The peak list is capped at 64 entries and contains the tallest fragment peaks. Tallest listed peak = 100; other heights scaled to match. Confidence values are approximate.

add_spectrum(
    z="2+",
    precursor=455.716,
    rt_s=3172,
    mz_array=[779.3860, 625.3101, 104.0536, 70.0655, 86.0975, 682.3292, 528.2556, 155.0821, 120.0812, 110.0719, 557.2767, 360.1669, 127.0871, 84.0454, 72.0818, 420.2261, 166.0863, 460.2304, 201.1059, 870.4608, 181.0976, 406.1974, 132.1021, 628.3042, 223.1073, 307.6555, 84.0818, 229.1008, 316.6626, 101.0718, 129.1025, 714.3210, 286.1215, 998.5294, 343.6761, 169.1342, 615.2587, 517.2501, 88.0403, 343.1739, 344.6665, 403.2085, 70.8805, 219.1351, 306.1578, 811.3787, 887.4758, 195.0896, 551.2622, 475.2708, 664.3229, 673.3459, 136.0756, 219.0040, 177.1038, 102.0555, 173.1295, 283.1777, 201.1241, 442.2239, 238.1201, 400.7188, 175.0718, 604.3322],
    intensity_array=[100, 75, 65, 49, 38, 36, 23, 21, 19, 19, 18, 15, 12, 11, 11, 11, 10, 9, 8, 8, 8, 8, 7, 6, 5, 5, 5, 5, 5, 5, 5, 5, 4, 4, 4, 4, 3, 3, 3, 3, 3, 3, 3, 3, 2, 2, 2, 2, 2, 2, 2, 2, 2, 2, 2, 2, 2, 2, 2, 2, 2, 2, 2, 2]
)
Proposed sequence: MPGPPAHGF, probability 99%
Chemical formula: C42H59N11O10S
Explained intensity: 71%
Bonds covered: 7 of 8
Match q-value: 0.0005
Source protein: ETS translocation variant 5 (ETV5, P41161)
Protein positions: 278-286
Neutral mass: 909.417 Da
Residues the ladder does not order: P5-A6
Assignments: 70.0655 is P immonium | 104.0536 is M immonium | 110.0719 is H immonium | 120.0812 is F immonium | 127.0871 is int. PG-28 | 155.0821 is int. PG | 166.0863 is y1 | 195.0896 is int. HG | 201.1059 is a2 | 223.1073 is y2 | 229.1008 is b2 | 286.1215 is b3 | 306.1578 is int. PAH | 344.6665 is b7^2+ | 360.1669 is y3 | 403.2085 is int. PPAH | 420.2261 is int. PGPPA | 460.2304 is int. PPAHG | 528.2556 is y5 | 551.2622 is b6 | 625.3101 is y6 | 682.3292 is y7 | 779.3860 is y8

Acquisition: Sample from Homo sapiens. Sample preparation did not include digestion with a protease. The measurements were made on orbitrap.